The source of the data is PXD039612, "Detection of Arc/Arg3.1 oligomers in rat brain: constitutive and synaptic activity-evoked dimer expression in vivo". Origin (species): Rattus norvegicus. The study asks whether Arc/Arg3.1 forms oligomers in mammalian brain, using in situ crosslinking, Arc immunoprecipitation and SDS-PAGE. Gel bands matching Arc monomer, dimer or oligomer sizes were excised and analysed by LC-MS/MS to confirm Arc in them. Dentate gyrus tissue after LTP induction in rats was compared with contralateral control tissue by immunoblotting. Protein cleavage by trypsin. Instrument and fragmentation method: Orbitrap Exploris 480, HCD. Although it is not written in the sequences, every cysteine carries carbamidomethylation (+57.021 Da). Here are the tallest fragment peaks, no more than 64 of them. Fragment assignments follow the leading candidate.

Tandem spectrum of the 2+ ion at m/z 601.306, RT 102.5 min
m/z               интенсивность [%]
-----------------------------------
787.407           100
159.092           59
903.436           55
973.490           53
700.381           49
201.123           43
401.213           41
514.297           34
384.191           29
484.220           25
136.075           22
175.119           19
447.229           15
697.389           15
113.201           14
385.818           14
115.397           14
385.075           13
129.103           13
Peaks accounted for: 175.119 is y1 +R, 401.213 is y3 +PE, 514.297 is y4 +I, 700.381 is y5 +W, 787.407 is y6 +S, 973.490 is y7 +W, 384.191 is y3-17, 484.220 is b4-18, 201.123 is a2, 159.092 is imm. W
Top candidate: DIWSWIPER (prob. 99%)
Formula: C57H80N14O15
Monoisotopic mass: 1200.5928 Da
Bond coverage: 6 of 8
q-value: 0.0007
Neutral mass: 1200.597 Da